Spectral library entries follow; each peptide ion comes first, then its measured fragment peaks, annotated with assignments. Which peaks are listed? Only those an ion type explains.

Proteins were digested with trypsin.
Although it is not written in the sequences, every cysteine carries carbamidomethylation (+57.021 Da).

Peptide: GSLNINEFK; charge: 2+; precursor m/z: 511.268
m_z:129.101, rel_int:58, ann:y1-18; m_z:130.090, rel_int:59, ann:y1-17; m_z:147.112, rel_int:99, ann:y1; m_z:240.133, rel_int:175, ann:b3-18; m_z:294.186, rel_int:292, ann:y2
m_z:372.189, rel_int:98, ann:b4; m_z:423.223, rel_int:157, ann:y3; m_z:439.251, rel_int:137, ann:y7(2+); m_z:502.763, rel_int:31, ann:precursor-17(2+); m_z:537.269, rel_int:783, ann:y4
m_z:650.348, rel_int:548, ann:y5; m_z:747.366, rel_int:137, ann:y6-17; m_z:764.388, rel_int:999, ann:y6; m_z:877.481, rel_int:332, ann:y7; m_z:1021.526, rel_int:955, ann:precursor
Certainty: high, 99%

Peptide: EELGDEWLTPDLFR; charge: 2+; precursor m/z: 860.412
m_z:157.109, rel_int:25, ann:y1-18; m_z:171.116, rel_int:49, ann:int LG; m_z:286.136, rel_int:124, ann:int LGD; m_z:322.180, rel_int:98, ann:y2; m_z:354.169, rel_int:99, ann:b3-18
m_z:372.185, rel_int:74, ann:b3; m_z:411.199, rel_int:73, ann:b4-18; m_z:435.274, rel_int:76, ann:y3; m_z:526.207, rel_int:98, ann:b5-18; m_z:630.322, rel_int:74, ann:y5-17
m_z:647.333, rel_int:439, ann:y5; m_z:655.263, rel_int:147, ann:b6-18; m_z:673.258, rel_int:124, ann:b6; m_z:748.397, rel_int:999, ann:y6; m_z:841.339, rel_int:74, ann:b7-18
m_z:954.421, rel_int:74, ann:b8-18; m_z:972.435, rel_int:220, ann:b8; m_z:1047.549, rel_int:391, ann:y8; m_z:1073.488, rel_int:99, ann:b9; m_z:1176.600, rel_int:254, ann:y9
m_z:1291.603, rel_int:147, ann:y10; m_z:1348.634, rel_int:513, ann:y11; m_z:1443.724, rel_int:74, ann:y12-18; m_z:1461.759, rel_int:79, ann:y12; m_z:1590.783, rel_int:26, ann:y13
Certainty: high, 99%

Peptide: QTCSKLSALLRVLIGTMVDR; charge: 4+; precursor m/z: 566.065
m_z:290.144, rel_int:203, ann:y2; m_z:389.214, rel_int:799, ann:y3; m_z:459.161, rel_int:135, ann:b4-18; m_z:520.259, rel_int:403, ann:y4; m_z:561.569, rel_int:235, ann:precursor-18(4+)
m_z:621.301, rel_int:268, ann:y5; m_z:678.340, rel_int:999, ann:y6; m_z:727.390, rel_int:370, ann:b13-17(2+); m_z:728.920, rel_int:271, ann:y13(2+); m_z:763.948, rel_int:268, ann:y14-17(2+)
m_z:791.430, rel_int:203, ann:y7; m_z:859.400, rel_int:135, ann:b8-17; m_z:863.004, rel_int:135, ann:b16-17(2+); m_z:928.518, rel_int:135, ann:b17-17(2+); m_z:1003.553, rel_int:203, ann:y9
m_z:1255.756, rel_int:135, ann:y11-17; m_z:1385.845, rel_int:271, ann:y12; m_z:1543.938, rel_int:268, ann:y14
Certainty: high, 99%

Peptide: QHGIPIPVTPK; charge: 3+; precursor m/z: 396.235
m_z:129.104, rel_int:42, ann:y1-18; m_z:147.117, rel_int:100, ann:y1; m_z:244.168, rel_int:178, ann:y2; m_z:249.102, rel_int:67, ann:b2-17; m_z:298.175, rel_int:79, ann:int PVT
m_z:306.125, rel_int:63, ann:b3-17; m_z:323.144, rel_int:83, ann:b3; m_z:328.184, rel_int:141, ann:y3-17; m_z:345.216, rel_int:154, ann:y3; m_z:390.218, rel_int:50, ann:precursor-18(3+)
m_z:418.219, rel_int:108, ann:b4-18; m_z:419.210, rel_int:98, ann:b4-17; m_z:426.274, rel_int:67, ann:y4-18; m_z:436.233, rel_int:517, ann:b4; m_z:515.284, rel_int:51, ann:b5-18
m_z:523.327, rel_int:75, ann:y5-18; m_z:533.281, rel_int:282, ann:b5; m_z:541.330, rel_int:999, ann:y5; m_z:646.357, rel_int:100, ann:b6
Certainty: high, 99%